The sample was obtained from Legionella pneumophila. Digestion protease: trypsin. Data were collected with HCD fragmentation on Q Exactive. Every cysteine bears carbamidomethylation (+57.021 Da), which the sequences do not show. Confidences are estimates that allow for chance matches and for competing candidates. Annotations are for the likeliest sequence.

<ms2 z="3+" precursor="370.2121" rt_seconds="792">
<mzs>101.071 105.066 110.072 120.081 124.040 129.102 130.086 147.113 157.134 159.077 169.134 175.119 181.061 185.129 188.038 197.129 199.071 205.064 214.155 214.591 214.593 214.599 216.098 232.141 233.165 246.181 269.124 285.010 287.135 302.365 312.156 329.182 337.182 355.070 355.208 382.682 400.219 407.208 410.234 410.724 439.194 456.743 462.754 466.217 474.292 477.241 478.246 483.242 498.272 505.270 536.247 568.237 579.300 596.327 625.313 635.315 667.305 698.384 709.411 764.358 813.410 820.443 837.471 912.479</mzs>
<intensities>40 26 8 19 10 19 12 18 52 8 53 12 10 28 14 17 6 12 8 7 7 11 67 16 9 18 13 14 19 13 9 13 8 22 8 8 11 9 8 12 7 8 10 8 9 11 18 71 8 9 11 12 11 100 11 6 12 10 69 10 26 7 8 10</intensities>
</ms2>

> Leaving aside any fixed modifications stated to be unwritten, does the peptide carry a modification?
None to report.

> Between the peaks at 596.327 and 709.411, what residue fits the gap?
Observed 113.084, residue mass 113.084, matched to leucine or isoleucine (L/I).

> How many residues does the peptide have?
It has 10 residues.

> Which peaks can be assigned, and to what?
[(101.071, "imm(Q)"), (110.072, "imm(H)"), (157.134, "a2"), (175.119, "y1"), (185.129, "b2"), (232.141, "y2"), (269.124, "internal ASQ-H2O"), (287.135, "internal ASQ"), (329.182, "internal SQI"), (355.208, "y6++"), (400.219, "b4"), (410.724, "y7-NH3++"), (462.754, "y8++"), (466.217, "y4-NH3"), (483.242, "y4"), (498.272, "y9++"), (579.300, "y5-NH3"), (596.327, "y5"), (709.411, "y6"), (820.443, "y7-NH3"), (837.471, "y7")]

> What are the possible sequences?
IASQIINHGR
Estimated confidence: firm, 99%
Probable co-eluting peptide: VPVDSHVEVK (3+), giving y1 147.113, b2 197.129, y2 246.181, y4 474.292, b6 635.315, y6 698.384, y7 813.410, y8 912.479